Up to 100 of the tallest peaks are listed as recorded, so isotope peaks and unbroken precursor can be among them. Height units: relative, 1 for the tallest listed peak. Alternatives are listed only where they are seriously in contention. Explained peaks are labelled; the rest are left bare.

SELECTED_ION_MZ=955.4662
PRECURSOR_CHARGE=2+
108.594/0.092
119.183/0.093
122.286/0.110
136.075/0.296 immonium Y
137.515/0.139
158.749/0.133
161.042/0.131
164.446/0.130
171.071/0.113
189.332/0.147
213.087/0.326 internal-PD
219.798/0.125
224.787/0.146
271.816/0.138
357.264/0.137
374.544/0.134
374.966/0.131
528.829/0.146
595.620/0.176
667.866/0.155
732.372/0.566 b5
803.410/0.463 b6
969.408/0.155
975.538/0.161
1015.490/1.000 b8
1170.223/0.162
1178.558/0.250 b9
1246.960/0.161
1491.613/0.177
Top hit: [TMT6plex]-NTGTEAPDYLATVDVD
Probability correct: 40%
Could also be: none found
Measured neutral mass: 1908.918 Da

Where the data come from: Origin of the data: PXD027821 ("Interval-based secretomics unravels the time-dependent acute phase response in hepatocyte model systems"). Source organism: Homo sapiens. Sample conditions: material: secretome (cell culture supernatant). Enzyme: trypsin. The peptides were measured on Q Exactive.